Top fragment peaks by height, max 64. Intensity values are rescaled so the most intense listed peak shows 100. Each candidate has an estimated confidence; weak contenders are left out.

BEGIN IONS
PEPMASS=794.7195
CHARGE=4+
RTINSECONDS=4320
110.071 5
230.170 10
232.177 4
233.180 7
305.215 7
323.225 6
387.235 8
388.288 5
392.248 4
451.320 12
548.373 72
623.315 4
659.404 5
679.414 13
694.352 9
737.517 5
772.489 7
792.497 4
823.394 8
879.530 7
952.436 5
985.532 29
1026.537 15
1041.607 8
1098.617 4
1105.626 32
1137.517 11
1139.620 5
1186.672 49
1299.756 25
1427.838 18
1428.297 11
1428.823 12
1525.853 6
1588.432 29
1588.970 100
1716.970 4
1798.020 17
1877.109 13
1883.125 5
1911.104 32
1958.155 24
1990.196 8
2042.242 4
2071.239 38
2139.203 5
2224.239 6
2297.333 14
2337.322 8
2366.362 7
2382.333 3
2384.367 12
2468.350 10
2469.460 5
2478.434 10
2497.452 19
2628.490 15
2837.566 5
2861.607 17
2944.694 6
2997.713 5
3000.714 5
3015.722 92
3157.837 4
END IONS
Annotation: intact tag = 305.22; y1 = 451.32; y2 = 548.37; int. PEK(tmtpro) = 659.40; y3 = 679.41; b1 = 737.52; int. LPEK(tmtpro) = 772.49; y4 = 792.50; y5 = 879.53; y7 = 1105.63; b5 = 1186.67; b6 = 1299.76; b8 = 1525.85; precursor^2 = 1588.43; y11 = 1877.11; b9 = 1958.16; y12 = 1990.20; b10 = 2071.24; b12 = 2297.33; b13-H2O = 2366.36; b13 = 2384.37; a14 = 2469.46; b14 = 2497.45; b15 = 2628.49
What it could be:
#1 (tmtpro)-K(tmtpro)NGYDLPEK(tmtpro)LPESLMPK(tmtpro) (99%)
PTMs: a TMTpro tag on the N-terminus, a TMTpro tag on K1, a TMTpro tag on K9 and a TMTpro tag on K17 | Chemical formula: C120[13C]28H243N25[15N]8O39S | Calculated mass: 3174.8469 Da | Share of listed intensity explained: 45% | Backbone bonds with an ion: 11 of 16

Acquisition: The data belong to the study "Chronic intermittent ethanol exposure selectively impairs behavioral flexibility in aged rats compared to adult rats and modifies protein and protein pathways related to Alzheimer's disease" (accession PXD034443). The biological material was derived from Rattus norvegicus. The sample: material: hippocampus; time: aged (70 weeks old at start); tmt mix: ethanol gavage and water gavage rats; fraction: 11. Peptides were produced with trypsin as the protease. The measurements were made on Q Exactive HF.